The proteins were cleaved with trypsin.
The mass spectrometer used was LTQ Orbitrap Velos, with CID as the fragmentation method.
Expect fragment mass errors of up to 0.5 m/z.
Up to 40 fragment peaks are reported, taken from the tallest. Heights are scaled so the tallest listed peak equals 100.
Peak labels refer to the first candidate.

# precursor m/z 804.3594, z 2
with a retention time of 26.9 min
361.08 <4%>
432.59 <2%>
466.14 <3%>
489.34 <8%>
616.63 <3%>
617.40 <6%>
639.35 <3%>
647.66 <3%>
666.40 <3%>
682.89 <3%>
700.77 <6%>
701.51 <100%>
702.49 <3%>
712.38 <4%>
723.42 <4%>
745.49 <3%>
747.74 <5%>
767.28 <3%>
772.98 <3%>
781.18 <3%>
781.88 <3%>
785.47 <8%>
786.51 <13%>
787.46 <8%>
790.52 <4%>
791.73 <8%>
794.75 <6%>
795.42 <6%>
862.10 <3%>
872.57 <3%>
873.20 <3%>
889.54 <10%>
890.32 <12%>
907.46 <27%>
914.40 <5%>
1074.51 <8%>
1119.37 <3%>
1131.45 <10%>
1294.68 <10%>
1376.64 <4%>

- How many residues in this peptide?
  It contains 15 residues.

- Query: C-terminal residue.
  R = arginine.

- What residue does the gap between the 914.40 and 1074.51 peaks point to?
  Delta = 160.11; match: cysteine (C) with carbamidomethylation (residue mass 160.03).

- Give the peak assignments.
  {"361.08": "y3", "489.34": "y5", "701.51": "y7", "914.40": "y9", "1074.51": "y10", "1131.45": "y11", "1294.68": "y12", "712.38": "y13++", "907.46": "b8", "1119.37": "b10", "1376.64": "b13", "790.52": "b7-H2O", "889.54": "b8-H2O", "890.32": "b8-NH3", "666.40": "a6", "795.42": "prec-H2O++", "702.49": "y7 isotope"}

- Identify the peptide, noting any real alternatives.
  LAEYGC[Carbamidomethyl]NVPDGAEGR
Certainty: very strong